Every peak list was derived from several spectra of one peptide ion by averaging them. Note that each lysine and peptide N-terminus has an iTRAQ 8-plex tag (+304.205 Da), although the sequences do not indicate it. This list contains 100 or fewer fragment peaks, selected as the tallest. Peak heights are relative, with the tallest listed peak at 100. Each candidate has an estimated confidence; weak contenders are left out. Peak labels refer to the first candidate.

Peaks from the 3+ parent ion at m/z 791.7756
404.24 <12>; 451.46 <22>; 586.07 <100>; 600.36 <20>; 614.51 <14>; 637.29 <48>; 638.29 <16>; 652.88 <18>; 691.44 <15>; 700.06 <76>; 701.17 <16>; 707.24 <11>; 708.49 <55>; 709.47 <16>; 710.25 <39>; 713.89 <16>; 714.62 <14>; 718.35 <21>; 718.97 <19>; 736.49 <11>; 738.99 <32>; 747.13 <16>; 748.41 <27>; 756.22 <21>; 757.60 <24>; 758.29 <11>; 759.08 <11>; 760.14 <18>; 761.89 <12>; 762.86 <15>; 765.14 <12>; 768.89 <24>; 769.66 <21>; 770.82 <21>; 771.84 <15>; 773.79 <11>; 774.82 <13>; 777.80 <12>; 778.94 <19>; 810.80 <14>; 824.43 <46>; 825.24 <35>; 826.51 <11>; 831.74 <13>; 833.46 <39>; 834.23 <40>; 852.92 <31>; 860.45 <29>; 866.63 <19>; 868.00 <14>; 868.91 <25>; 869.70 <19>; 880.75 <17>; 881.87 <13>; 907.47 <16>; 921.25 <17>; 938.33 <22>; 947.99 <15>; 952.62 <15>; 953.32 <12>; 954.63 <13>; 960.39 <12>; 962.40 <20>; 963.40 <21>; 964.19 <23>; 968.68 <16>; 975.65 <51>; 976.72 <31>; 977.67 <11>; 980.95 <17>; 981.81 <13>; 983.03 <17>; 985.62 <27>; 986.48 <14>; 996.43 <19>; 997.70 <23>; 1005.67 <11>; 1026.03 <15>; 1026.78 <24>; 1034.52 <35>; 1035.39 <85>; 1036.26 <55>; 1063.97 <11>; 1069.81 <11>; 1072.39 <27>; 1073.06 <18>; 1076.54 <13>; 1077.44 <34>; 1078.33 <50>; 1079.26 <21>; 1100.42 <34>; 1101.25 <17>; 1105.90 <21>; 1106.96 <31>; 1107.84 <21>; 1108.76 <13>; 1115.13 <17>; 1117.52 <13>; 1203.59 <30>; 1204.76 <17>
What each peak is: 637.29 (y5) | 586.07 (y7++) | 700.06 (y9++) | 757.60 (y10++) | 921.25 (y13++) | 985.62 (y14++) | 404.24 (b1) | 860.45 (b5) | 975.65 (b6) | 1203.59 (b8) | 652.88 (b9++) | 1100.42 (b14++) | 638.29 (y5 isotope) | 976.72 (b6 isotope) | 1204.76 (b8 isotope)
Peptide: VETLLN[Deamidated]LDTKPYSDR
Est. probability: 98%
PTMs: deamidation on N6
Theoretical neutral mass: 2372.3049 Da
Intensity explained: 23%
Protein match: Glutamine synthetase, chloroplastic/mitochondrial (GLN2, Q43127)
Location: 62-76

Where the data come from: Derived from Arabidopsis thaliana. MS/MS fragmentation: CID. MS2 resolution: low (0.5 m/z tolerance).